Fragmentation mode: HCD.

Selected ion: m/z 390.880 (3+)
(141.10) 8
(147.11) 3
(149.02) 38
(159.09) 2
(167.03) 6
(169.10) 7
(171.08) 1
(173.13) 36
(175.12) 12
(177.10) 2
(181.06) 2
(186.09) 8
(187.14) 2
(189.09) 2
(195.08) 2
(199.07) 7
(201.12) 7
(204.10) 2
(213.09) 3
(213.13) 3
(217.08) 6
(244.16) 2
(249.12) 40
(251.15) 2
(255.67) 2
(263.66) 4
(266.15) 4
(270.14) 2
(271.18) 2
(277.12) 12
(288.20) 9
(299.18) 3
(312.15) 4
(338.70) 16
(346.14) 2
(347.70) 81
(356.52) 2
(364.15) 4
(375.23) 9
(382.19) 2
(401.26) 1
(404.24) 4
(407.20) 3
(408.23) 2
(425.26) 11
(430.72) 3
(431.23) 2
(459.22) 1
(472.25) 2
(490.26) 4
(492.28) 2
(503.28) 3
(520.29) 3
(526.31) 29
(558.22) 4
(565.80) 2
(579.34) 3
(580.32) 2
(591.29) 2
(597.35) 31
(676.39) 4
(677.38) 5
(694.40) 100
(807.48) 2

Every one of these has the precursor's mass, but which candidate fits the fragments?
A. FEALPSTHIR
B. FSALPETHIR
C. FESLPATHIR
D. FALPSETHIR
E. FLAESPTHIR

C, peptide FESLPATHIR.

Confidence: 0.99
Ion assignments: {"141.10": "internal-PA-CO", "169.10": "internal-PA", "173.13": "internal-SL-CO", "175.12": "y1", "189.09": "internal-ES-CO", "199.07": "internal-ES-H2O", "201.12": "internal-SL", "213.13": "y3²⁺", "217.08": "internal-ES", "249.12": "a2", "251.15": "internal-HI", "263.66": "y4²⁺", "270.14": "internal-PAT", "271.18": "y2-NH3", "277.12": "b2", "288.20": "y2", "299.18": "y5²⁺", "338.70": "y6-H2O²⁺", "346.14": "b3-H2O", "347.70": "y6²⁺", "364.15": "b3", "404.24": "y7²⁺", "407.20": "internal-PATH", "408.23": "y3-NH3", "425.26": "y3", "459.22": "b4-H2O", "503.28": "y9-H2O²⁺", "520.29": "internal-PATHI", "526.31": "y4", "579.34": "y5-H2O", "580.32": "y5-NH3", "597.35": "y5", "676.39": "y6-H2O", "677.38": "y6-NH3", "694.40": "y6", "807.48": "y7"}